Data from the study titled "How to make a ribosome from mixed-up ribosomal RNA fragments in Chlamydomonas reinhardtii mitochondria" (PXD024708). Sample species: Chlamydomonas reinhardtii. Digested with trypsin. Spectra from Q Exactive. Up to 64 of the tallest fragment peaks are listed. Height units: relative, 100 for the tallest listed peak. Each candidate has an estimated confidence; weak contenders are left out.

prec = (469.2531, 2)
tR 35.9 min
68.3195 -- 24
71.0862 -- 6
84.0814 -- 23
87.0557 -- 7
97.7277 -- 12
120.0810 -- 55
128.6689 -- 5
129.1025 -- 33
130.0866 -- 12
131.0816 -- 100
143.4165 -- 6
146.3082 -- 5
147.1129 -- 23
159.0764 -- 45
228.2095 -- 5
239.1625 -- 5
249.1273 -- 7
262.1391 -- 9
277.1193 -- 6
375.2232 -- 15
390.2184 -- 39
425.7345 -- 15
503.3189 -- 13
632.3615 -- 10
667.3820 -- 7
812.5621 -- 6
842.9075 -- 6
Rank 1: SAFEKLDK - confident, 99%
Molecular formula: C42H68N10O14
Monoisotopic mass: 936.4916 Da
Precursor error: +0.0 ppm
Bond coverage: 7 of 7
Order not shown by the fragments: none
Matched peaks: y1 = 147.11, y2 = 262.14, y3 = 375.22, y4 = 503.32, y5 = 632.36, y6^2+ = 390.22, y7^2+ = 425.73, b2 = 159.08, y1-H2O = 129.10, y1-NH3 = 130.09, a2 = 131.08, int FE = 277.12, immonium K-NH3 = 84.08, immonium F = 120.08